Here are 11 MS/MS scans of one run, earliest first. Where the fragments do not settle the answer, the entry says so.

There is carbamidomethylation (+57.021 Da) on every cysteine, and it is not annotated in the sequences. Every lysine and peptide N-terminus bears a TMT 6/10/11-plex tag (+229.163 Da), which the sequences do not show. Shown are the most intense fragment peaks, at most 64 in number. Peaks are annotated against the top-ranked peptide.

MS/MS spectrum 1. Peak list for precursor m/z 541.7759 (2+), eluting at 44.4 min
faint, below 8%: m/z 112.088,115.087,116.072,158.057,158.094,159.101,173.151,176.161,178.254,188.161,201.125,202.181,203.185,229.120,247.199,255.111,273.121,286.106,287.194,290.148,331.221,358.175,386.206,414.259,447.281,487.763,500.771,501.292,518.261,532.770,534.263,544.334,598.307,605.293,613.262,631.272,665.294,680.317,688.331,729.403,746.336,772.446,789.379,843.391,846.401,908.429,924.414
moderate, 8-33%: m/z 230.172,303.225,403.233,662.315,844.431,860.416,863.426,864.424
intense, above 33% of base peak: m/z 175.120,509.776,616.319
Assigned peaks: y1 = 175.120 | y2 = 290.148 | y3 = 403.233 | y4 = 518.261 | y5 = 605.293 | b1 = 331.221 | b4 = 680.317 | b6 = 908.429 | y1-NH3 = 158.094 | y2-NH3 = 273.121 | y3-NH3 = 386.206 | y6-CH4SO = 688.331 | b2-CH4SO = 414.259 | b3-CH4SO = 501.292 | b4-CH4SO = 616.319 | b5-CH4SO = 729.403 | b6-CH4SO = 844.431 | a1 = 303.225 | parent-CH4SO^2+ = 509.776 | parent-H2O^2+ = 532.770 | imm R-NH3 = 112.088 | whole tag = 230.172
Proposed peptide: TM[Oxidation]SDIDR
How sure: secure
Other possibilities: none
Formula: C40[13C]4H76N11[15N]O17S
Bond coverage: 6 of 6
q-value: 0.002
Stretches of unproven order: none

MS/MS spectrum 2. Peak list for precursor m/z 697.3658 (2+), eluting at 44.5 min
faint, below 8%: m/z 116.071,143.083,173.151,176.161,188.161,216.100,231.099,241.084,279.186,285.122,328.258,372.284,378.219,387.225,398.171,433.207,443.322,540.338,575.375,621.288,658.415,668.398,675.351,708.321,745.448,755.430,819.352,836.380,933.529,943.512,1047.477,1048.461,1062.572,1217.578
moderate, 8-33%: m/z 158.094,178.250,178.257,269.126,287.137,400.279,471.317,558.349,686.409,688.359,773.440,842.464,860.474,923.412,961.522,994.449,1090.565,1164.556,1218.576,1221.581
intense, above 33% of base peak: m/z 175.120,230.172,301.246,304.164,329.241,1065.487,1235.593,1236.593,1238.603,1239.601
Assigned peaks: y1 = 175.120 | y2 = 304.164 | y3 = 433.207 | y5 = 621.288 | y6 = 708.321 | y7 = 836.380 | y8 = 923.412 | y9 = 994.449 | y10 = 1065.487 | b1 = 329.241 | b2 = 400.279 | b3 = 471.317 | b4 = 558.349 | b5 = 686.409 | b6 = 773.440 | b7 = 860.474 | b8 = 961.522 | b9 = 1090.565 | y1-NH3 = 158.094 | y2-NH3 = 287.137 | y7-NH3 = 819.352 | y10-H2O = 1047.477 | y10-NH3 = 1048.461 | b4-H2O = 540.338 | b5-H2O = 668.398 | b6-H2O = 755.430 | b7-H2O = 842.464 | b8-H2O = 943.512 | a1 = 301.246 | a2 = 372.284 | a3 = 443.322 | a5 = 658.415 | a6 = 745.448 | a8 = 933.529 | a9 = 1062.572 | parent-H2O^2+ = 688.359 | int AA = 143.083 | int SQ = 216.100 | int TE = 231.099 | whole tag = 230.172
Proposed peptide: VAASQSSTEER
How sure: secure
Other possibilities: none
Formula: C53[13C]4H97N16[15N]O23
Bond coverage: 10 of 10
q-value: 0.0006
Stretches of unproven order: none

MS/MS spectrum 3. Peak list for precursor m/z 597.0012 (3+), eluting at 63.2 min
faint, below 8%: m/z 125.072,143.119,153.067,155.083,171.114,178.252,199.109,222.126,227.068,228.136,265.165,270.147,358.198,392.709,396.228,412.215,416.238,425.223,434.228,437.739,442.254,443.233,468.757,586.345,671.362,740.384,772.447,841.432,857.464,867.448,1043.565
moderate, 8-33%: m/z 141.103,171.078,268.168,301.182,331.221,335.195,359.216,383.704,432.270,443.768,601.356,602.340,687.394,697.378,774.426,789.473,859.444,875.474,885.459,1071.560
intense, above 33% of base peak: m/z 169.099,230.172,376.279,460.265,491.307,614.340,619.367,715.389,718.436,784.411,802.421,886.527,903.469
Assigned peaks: y1 = 376.279 | y2 = 491.307 | y3 = 619.367 | y4 = 718.436 | y5 = 789.473 | y6 = 886.527 | y6^2+ = 443.768 | b1 = 359.216 | b2 = 460.265 | b4 = 614.340 | b5 = 715.389 | b6 = 802.421 | b7 = 903.469 | b9 = 1071.560 | y3-H2O = 601.356 | y3-NH3 = 602.340 | y3-H2O^2+ = 301.182 | y5-NH3 = 772.447 | b2-H2O = 442.254 | b5-H2O = 697.378 | b6-H2O = 784.411 | b7-H2O = 885.459 | a1 = 331.221 | a2 = 432.270 | a4 = 586.345 | a5 = 687.394 | a6 = 774.426 | a7 = 875.474 | a9 = 1043.565 | int PA-CO = 141.103 | int AV-CO = 143.119 | int PG = 155.083 | int PA = 169.099 | int AV = 171.114 | int TP = 199.109 | int VQ = 228.136 | int PAV = 268.168 | int TPA = 270.147 | int PAVQ = 396.228 | whole tag = 230.172
Proposed peptide: ETPGTSTPAVQDK
How sure: secure
Other possibilities: none
Formula: C71[13C]8H131N17[15N]2O27
Bond coverage: 11 of 12
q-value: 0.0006
Stretches of unproven order: P3-G4

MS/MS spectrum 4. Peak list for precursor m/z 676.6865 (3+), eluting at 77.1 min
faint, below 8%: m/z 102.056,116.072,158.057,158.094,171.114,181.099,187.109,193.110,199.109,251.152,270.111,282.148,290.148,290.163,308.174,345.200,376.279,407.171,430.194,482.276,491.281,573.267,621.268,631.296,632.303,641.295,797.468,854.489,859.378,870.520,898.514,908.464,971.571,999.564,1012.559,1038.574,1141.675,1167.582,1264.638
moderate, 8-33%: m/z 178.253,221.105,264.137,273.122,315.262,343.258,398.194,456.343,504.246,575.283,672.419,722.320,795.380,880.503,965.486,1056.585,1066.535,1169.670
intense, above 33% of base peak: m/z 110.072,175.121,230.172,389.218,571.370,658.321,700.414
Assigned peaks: y1 = 175.121 | y2 = 290.148 | y3 = 389.218 | y4 = 504.246 | y5 = 575.283 | y6 = 722.320 | y7 = 859.378 | y7^2+ = 430.194 | b1 = 343.258 | b2 = 456.343 | b3 = 571.370 | b4 = 700.414 | b5 = 797.468 | b6 = 898.514 | b7 = 999.564 | b8 = 1056.585 | b9 = 1169.670 | y1-NH3 = 158.094 | y2-NH3 = 273.122 | y6-CH4SO = 658.321 | y7-CH4SO = 795.380 | y7-CH4SO^2+ = 398.194 | y8-CH4SO = 908.464 | y9-CH4SO = 965.486 | y10-CH4SO = 1066.535 | y11-CH4SO = 1167.582 | y12-CH4SO = 1264.638 | b6-H2O = 880.503 | b8-H2O = 1038.574 | a1 = 315.262 | a4 = 672.419 | a6 = 870.520 | a7 = 971.571 | a9 = 1141.675 | int GL = 171.114 | int PT-H2O = 181.099 | int PT = 199.109 | int LH = 251.152 | int GLH = 308.174 | imm E = 102.056 | imm H = 110.072 | whole tag = 230.172
Proposed peptide: ILDEPTTGLHM[Oxidation]ADVDR
How sure: secure
Other possibilities: none
Formula: C83[13C]4H143N22[15N]O30S
Bond coverage: 15 of 15
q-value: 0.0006
Stretches of unproven order: none

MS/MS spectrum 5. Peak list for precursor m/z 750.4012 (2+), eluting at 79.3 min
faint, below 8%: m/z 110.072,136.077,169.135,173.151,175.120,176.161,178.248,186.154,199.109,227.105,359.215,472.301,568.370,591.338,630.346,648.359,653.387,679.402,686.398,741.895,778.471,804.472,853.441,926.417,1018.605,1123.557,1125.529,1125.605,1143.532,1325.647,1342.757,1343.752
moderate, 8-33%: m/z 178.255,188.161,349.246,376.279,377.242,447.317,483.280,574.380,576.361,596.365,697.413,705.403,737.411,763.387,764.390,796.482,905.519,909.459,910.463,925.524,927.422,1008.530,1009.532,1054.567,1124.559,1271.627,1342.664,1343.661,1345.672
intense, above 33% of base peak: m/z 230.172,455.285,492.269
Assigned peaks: y1 = 376.279 | y3 = 574.380 | y4 = 737.411 | y6 = 909.459 | y7 = 1008.530 | y8 = 1123.557 | b1 = 377.242 | b2 = 492.269 | b3 = 591.338 | b4 = 648.359 | b5 = 763.387 | b6 = 926.417 | b4-H2O = 630.346 | a1 = 349.246 | whole tag = 230.172 | y6 iso1 = 910.463
Proposed peptide: FDVGDM[Dioxidation]PTK
How sure: probable
Other possibilities: none
Formula: C60[13C]8H108N12[15N]2O21S
Bond coverage: 7 of 8
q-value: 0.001
Stretches of unproven order: P7-T8

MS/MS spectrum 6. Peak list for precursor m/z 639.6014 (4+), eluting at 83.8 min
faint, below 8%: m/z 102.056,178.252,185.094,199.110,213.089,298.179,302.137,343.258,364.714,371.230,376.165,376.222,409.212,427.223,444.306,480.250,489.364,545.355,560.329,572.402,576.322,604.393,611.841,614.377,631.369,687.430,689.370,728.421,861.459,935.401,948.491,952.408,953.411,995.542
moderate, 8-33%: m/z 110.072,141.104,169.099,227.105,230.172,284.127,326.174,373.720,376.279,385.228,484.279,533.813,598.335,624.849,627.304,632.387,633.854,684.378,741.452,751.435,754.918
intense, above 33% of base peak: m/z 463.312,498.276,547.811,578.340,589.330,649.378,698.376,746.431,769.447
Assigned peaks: y1 = 376.279 | y2 = 463.312 | y3 = 578.340 | y4 = 649.378 | y5 = 746.431 | y5^2+ = 373.720 | y6 = 861.459 | y7 = 948.491 | b1 = 343.258 | b2 = 444.306 | b3 = 545.355 | b4 = 632.387 | b5 = 769.447 | b5^2+ = 385.228 | b7 = 995.542 | b7^2+ = 498.276 | b8^2+ = 547.811 | b9^2+ = 598.335 | b10^2+ = 633.854 | b11^2+ = 698.376 | b12^2+ = 754.918 | y3-H2O = 560.329 | y4-H2O = 631.369 | y5-H2O = 728.421 | y5-H2O^2+ = 364.714 | b4-H2O = 614.377 | b5-H2O = 751.435 | b5-H2O^2+ = 376.222 | b9-H2O^2+ = 589.330 | b10-H2O^2+ = 624.849 | b11-H2O^2+ = 689.370 | a4 = 604.393 | a5 = 741.452 | int PA-CO = 141.104 | int PA = 169.099 | int DP-CO = 185.094 | int PQ[Deamidated]-CO = 199.110 | int DP = 213.089 | int PQ[Deamidated] = 227.105 | int DPA = 284.127 | int TAE = 302.137 | int PQ[Deamidated]V = 326.174 | int PQ[Deamidated]VT = 427.223 | int PQ[Deamidated]VTAE = 627.304 | imm E = 102.056 | imm H = 110.072 | whole tag = 230.172
Proposed peptide: LTTSHPQ[Deamidated]VTAELVSDPADSK
How sure: probable
Other possibilities: none
Formula: C105[13C]8H185N25[15N]2O39
Bond coverage: 18 of 19
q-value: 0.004
Stretches of unproven order: P6-Q7

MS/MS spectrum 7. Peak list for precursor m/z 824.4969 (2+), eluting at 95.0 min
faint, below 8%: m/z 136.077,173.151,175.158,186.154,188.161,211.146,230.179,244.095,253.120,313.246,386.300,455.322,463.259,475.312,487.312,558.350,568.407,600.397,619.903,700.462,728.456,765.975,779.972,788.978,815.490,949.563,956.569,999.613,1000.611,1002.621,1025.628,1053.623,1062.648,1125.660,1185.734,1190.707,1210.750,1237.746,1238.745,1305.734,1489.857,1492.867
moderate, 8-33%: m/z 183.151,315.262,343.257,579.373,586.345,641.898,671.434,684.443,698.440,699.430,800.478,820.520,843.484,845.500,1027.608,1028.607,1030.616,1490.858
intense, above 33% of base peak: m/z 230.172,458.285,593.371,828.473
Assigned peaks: y2 = 253.120 | y4 = 463.259 | y5 = 820.520 | y6 = 949.563 | y7 = 1062.648 | y8 = 1190.707 | y9 = 1305.734 | b1 = 343.257 | b2 = 458.285 | b3 = 586.345 | b4 = 699.430 | b5 = 828.473 | b6 = 1185.734 | b6^2+ = 593.371 | b7^2+ = 641.898 | b8^2+ = 698.440 | b9^2+ = 779.972 | a1 = 315.262 | a3 = 558.350 | a4 = 671.434 | a5 = 800.478 | parent-H2O^2+ = 815.490 | int PI-CO = 183.151 | int PI = 211.146 | int DQ = 244.095 | int KP = 455.322 | int EK = 487.312 | int KPI = 568.407 | int LEK = 600.397 | int QLEK = 728.456 | imm Y = 136.077 | whole tag = 230.172
Proposed peptide: IDQLEKPIYA
How sure: secure
Other possibilities: none
Formula: C71[13C]8H128N14[15N]2O21
Bond coverage: 9 of 9
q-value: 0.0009
Stretches of unproven order: none

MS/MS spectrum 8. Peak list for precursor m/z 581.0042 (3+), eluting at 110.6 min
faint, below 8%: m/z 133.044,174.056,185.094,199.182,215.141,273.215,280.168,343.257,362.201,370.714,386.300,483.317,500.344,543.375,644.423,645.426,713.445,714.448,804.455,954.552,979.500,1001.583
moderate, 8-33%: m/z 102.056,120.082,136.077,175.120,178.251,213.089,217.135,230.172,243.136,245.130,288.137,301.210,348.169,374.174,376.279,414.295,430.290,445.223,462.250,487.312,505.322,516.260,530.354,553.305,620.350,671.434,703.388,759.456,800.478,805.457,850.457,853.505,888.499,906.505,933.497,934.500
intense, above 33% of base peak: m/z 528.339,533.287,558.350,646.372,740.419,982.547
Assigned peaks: y1 = 175.120 | y3 = 462.250 | y4 = 533.287 | y5 = 646.372 | y6 = 759.456 | y7 = 888.499 | y8 = 1001.583 | b1 = 301.210 | b2 = 414.295 | b3 = 528.339 | b5 = 740.419 | b6 = 853.505 | b7 = 982.547 | y2-NH3 = 348.169 | y3-NH3 = 445.223 | y4-NH3 = 516.260 | a1 = 273.215 | a2 = 386.300 | a3 = 500.344 | a7 = 954.552 | int PD-CO = 185.094 | int PD = 213.089 | int LE-CO = 215.141 | int LE = 243.136 | int PW[Trp->Kynurenin] = 288.137 | imm E = 102.056 | whole tag = 230.172
Proposed peptide: ALNPDLEIIAPW[Trp->Kynurenin]R
How sure: probable
Other possibilities: none
Formula: C77[13C]4H130N19[15N]O22
Bond coverage: 10 of 12
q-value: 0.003
Stretches of unproven order: P4-D5, P11-W12

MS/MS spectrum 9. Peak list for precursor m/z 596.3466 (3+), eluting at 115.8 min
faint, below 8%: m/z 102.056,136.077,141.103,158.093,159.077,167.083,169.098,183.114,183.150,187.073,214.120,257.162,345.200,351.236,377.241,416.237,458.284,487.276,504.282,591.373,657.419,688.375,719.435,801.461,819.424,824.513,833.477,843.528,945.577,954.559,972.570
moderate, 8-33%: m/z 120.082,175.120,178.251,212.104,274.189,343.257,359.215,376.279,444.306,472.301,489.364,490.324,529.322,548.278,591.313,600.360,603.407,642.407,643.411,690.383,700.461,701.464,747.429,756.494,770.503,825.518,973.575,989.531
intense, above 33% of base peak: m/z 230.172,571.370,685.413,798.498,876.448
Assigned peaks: y1 = 175.120 | y2 = 274.189 | y4 = 504.282 | y5 = 591.313 | y6 = 690.383 | y7 = 819.424 | y8 = 876.448 | y9 = 989.531 | b1 = 359.215 | b2 = 472.301 | b3 = 571.370 | b4 = 685.413 | b5 = 798.498 | y1-NH3 = 158.093 | y2-NH3 = 257.162 | a2 = 444.306 | a4 = 657.419 | a5 = 770.503 | int GE-CO = 159.077 | int GE = 187.073 | int VN = 214.120 | imm E = 102.056 | whole tag = 230.172
Proposed peptide: EIVNLIGEVSTQ[Deamidated]VR
How sure: secure
Other possibilities: none
Formula: C75[13C]4H136N19[15N]O26
Bond coverage: 12 of 13
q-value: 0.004
Stretches of unproven order: T11-Q12

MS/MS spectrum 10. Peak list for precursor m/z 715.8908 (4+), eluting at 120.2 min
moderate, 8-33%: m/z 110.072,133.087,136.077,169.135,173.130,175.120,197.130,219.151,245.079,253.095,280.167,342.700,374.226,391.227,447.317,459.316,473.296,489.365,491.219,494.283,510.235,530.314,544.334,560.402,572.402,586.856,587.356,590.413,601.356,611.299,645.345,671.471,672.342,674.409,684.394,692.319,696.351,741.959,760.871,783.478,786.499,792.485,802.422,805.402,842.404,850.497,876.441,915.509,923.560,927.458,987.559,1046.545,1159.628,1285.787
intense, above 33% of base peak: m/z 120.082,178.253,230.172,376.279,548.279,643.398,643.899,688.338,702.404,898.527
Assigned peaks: y1 = 376.279 | y5 = 850.497 | y6 = 987.559 | y6^2+ = 494.283 | b2 = 374.226 | b3 = 473.296 | b4 = 544.334 | b5 = 601.356 | b6 = 702.404 | b8 = 898.527 | y2-CH4SO = 459.316 | y3-CH4SO = 572.402 | y4-CH4SO = 671.471 | y5-CH4SO = 786.499 | y6-CH4SO = 923.560 | b6-H2O = 684.394 | a6 = 674.409 | int FVDE = 491.219 | imm H = 110.072 | imm F = 120.082 | whole tag = 230.172
Proposed peptide: GSVAGTPVFVDEIDSGIHDVLM[Oxidation]K
How sure: probable
Other possibilities: none
Formula: C121[13C]8H208N28[15N]2O40S
Bond coverage: 9 of 22
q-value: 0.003
Stretches of unproven order: G1-S2, P7-V8, F9-I17, D19-M22

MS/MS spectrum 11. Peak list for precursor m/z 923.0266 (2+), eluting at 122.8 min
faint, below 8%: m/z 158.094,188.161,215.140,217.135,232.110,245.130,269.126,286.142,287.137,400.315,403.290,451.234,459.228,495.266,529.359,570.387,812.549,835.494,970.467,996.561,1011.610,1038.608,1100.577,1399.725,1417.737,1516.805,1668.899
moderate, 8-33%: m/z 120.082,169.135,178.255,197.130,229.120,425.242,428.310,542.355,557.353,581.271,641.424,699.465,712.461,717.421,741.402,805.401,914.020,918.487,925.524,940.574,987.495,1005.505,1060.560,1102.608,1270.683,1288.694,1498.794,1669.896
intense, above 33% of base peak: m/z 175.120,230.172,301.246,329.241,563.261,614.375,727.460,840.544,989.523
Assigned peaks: no assignments
Proposed peptide: not identified

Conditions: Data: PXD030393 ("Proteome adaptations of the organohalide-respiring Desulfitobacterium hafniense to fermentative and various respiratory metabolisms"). Origin (species): Desulfitobacterium hafniense DCB-2. Experimental condition: strain: DCB-2; material: cells; extract: OFF-Gel peptide fraction; fraction: 01. Proteins were cut into peptides with trypsin. Mass spectrometer Orbitrap Fusion Lumos, fragmentation HCD.